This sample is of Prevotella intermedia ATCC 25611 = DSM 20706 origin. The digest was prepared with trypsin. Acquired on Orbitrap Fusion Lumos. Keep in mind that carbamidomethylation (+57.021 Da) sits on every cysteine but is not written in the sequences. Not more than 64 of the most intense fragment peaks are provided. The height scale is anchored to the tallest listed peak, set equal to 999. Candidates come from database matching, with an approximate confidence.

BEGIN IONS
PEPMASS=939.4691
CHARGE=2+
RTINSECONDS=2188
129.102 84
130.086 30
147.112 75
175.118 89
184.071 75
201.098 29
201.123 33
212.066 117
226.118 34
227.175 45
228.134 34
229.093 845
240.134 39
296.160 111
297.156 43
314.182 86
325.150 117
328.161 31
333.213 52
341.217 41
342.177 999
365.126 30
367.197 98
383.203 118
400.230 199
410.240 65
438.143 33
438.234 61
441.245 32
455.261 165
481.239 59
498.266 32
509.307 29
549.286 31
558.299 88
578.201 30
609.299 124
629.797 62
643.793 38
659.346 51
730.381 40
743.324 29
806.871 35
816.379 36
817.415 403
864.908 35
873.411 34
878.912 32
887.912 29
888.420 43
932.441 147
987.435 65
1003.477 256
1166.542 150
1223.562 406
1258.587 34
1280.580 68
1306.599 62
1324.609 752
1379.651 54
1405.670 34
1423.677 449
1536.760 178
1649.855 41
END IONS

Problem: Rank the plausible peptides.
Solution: NNLLVTGYADSATGTPQR
P(correct): 99%
Close rivals: none in contention

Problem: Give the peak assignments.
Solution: 175.12 y1 | 400.23 y3 | 558.30 y5 | 659.35 y6 | 730.38 y7 | 817.42 y8 | 932.44 y9 | 1003.48 y10 | 1166.54 y11 | 1223.56 y12 | 1324.61 y13 | 1423.68 y14 | 1536.76 y15 | 1649.86 y16 | 229.09 b2 | 342.18 b3 | 455.26 b4 | 383.20 y3-NH3 | 1306.60 y13-H2O | 1405.67 y14-H2O | 212.07 b2-NH3 | 325.15 b3-NH3 | 438.23 b4-NH3 | 201.10 a2 | 314.18 a3 | 201.12 int VT | 226.12 int PQ | 227.18 int LL | 228.13 int NL | 341.22 int NLL

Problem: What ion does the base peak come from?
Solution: You are looking at b3 at m/z 342.177, which corresponds to the first 3 residues (NNL), charge 1+.

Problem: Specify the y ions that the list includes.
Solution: y1, y3, y5, y6, y7, y8, y9, y10, y11, y12, y13, y14, y15 and y16.

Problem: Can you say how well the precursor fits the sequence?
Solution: The calculated value is m/z 939.4712, and the resulting error is -2.3 ppm.